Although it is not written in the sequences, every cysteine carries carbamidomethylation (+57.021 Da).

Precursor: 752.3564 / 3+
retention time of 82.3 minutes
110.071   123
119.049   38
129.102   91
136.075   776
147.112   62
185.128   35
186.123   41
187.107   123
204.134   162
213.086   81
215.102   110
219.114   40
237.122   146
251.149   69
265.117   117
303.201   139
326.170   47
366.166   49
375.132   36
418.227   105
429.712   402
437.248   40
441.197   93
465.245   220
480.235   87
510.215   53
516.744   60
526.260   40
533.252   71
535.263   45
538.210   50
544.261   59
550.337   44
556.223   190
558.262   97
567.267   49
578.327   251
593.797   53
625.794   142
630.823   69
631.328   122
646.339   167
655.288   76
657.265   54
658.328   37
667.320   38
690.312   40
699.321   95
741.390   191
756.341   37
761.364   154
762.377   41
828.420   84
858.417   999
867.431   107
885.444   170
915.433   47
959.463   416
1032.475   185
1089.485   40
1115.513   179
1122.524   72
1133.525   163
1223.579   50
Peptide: DVIHLYSGM(ox)TYTPDLDDVGK, 99%
PTMs: oxidation on M9 | Chemical formula: C99H151N23O35S | Theoretical neutral mass: 2254.0464 Da | Mass error: +0.4 ppm | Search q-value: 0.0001 | Protein: Ig-like domain-containing protein (MARPO_0023s0068, A0A2R6XCJ3) | Position in protein: 1405-1424 | Organism: Marchantia polymorpha
Peak assignments:
110.071   123 = imm(H)
119.049   38 = none
129.102   91 = y1-H2O
136.075   776 = imm(Y)
147.112   62 = y1
185.128   35 = none
186.123   41 = y2-H2O
187.107   123 = a2
204.134   162 = y2
213.086   81 = internal PD
215.102   110 = b2
219.114   40 = none
237.122   146 = internal TY-CO
251.149   69 = internal IH
265.117   117 = internal TY
303.201   139 = y3
326.170   47 = internal PDL
366.166   49 = internal TYT
375.132   36 = none
418.227   105 = y4
429.712   402 = y8 2+
437.248   40 = a4
441.197   93 = internal PDLD
465.245   220 = b4
480.235   87 = y9 2+
510.215   53 = none
516.744   60 = b9 2+
526.260   40 = none
533.252   71 = y5
535.263   45 = none
538.210   50 = none
544.261   59 = none
550.337   44 = none
556.223   190 = internal PDLDD
558.262   97 = b10-H2O 2+
567.267   49 = b10 2+
578.327   251 = b5
593.797   53 = none
625.794   142 = none
630.823   69 = none
631.328   122 = none
646.339   167 = y6
655.288   76 = internal PDLDDV
657.265   54 = none
658.328   37 = none
667.320   38 = none
690.312   40 = b12-H2O 2+
699.321   95 = b12 2+
741.390   191 = b6
756.341   37 = none
761.364   154 = y7
762.377   41 = none
828.420   84 = b7
858.417   999 = y8
867.431   107 = b8-H2O
885.444   170 = b8
915.433   47 = none
959.463   416 = y9
1032.475   185 = b9
1089.485   40 = none
1115.513   179 = b10-H2O
1122.524   72 = y10
1133.525   163 = b10
1223.579   50 = y11

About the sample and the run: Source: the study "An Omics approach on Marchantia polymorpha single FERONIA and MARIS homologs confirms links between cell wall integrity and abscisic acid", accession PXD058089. Derived from Marchantia polymorpha. Experimental condition: run type: fraction series; material: thallus with rhizoids; pooled conditions: Tak-1, Tak-2, Mpfer-1, Mpmri-1; extract: strong cation exchange fractionation; fraction: SCX fraction 6. The peptides result from digestion with trypsin. Precursors were fragmented using HCD; instrument: Q Exactive Plus.